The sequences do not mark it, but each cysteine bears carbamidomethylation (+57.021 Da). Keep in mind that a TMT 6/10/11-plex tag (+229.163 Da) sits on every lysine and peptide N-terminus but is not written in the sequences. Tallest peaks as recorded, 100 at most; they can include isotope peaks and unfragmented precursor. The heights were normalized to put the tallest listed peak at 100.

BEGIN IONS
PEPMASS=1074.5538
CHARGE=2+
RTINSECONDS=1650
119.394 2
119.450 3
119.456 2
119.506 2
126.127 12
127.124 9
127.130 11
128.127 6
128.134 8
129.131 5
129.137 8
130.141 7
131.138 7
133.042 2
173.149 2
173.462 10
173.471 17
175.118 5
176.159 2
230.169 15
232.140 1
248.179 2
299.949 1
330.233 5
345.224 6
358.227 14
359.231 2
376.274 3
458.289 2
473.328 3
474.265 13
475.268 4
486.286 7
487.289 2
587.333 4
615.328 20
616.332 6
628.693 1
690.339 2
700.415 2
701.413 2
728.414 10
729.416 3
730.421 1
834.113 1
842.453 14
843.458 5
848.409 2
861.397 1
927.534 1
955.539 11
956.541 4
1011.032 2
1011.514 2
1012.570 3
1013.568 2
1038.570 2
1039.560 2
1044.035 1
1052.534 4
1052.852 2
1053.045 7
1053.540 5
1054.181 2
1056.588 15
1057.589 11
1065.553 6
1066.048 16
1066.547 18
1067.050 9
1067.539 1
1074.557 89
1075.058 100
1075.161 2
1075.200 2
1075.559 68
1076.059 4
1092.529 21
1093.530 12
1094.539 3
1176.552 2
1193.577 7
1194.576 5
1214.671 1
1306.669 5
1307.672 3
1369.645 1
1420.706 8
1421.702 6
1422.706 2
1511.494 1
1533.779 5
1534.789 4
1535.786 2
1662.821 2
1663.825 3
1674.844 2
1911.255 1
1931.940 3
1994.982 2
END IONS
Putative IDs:
#1 QQEINLTPFSATDELGR (almost certain, 99%)
Modified residues: only the fixed ones
Elemental formula: C90[13C]4H151N24[15N]O32
Monoisotopic mass: 2147.1062 Da
Share of listed intensity explained: 87%
Backbone bonds with an ion: 13 of 16
Protein match: Velvet domain-containing protein (CTHT_0053680, G0SBI3)
Position in protein: 99-115
Species: Chaetomium thermophilum
Residues the ladder does not order: P8-F9, S10-A11, T12-D13
Ion assignments:
- 126.127: reporter
- 127.124: reporter
- 127.130: reporter
- 128.127: reporter
- 128.134: reporter
- 129.131: reporter
- 129.137: reporter
- 130.141: reporter
- 131.138: reporter
- 175.118: y1
- 230.169: tag ion
- 232.140: y2
- 330.233: a1
- 345.224: y3
- 358.227: b1
- 359.231: b1 13C
- 458.289: a2
- 474.265: y4
- 475.268: y4 13C
- 486.286: b2
- 487.289: b2 13C
- 587.333: a3
- 615.328: b3
- 616.332: b3 13C
- 690.339: y6
- 700.415: a4
- 701.413: a4 13C
- 728.414: b4
- 729.416: b4 13C
- 730.421: b4 13C2
- 842.453: b5
- 843.458: b5 13C
- 848.409: y8
- 955.539: b6
- 956.541: b6 13C
- 1038.570: b7-H2O
- 1039.560: b7-NH3
- 1056.588: b7
- 1057.589: b7 13C
- 1065.553: parent-H2O++
- 1066.048: parent-NH3++
- 1066.547: parent-NH3++ 13C
- 1067.050: parent-NH3++ 13C2
- 1074.557: parent++
- 1075.058: parent++ 13C
- 1075.559: parent++ 13C2
- 1076.059: parent++ 13C3
- 1092.529: y10
- 1093.530: y10 13C
- 1094.539: y10 13C2
- 1176.552: y11-NH3
- 1193.577: y11
- 1194.576: y11 13C
- 1306.669: y12
- 1307.672: y12 13C
- 1420.706: y13
- 1421.702: y13 13C
- 1422.706: y13 13C2
- 1533.779: y14
- 1534.789: y14 13C
- 1535.786: y14 13C2
- 1662.821: y15
- 1663.825: y15 13C
- 1674.844: b13

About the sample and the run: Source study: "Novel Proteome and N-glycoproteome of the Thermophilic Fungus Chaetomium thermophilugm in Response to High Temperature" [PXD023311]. In terms of species, the sample is from Thermochaetoides thermophila. The sample: strain: CGMCC 3.17990; material: mycelium; medium: CCM medium; time: 3 days growth; temperature: 30, 50 and 55 °C mixed in one TMT set; fraction: 13. Enzyme: trypsin. The mass spectrometer used was Q Exactive Plus, with HCD as the fragmentation method.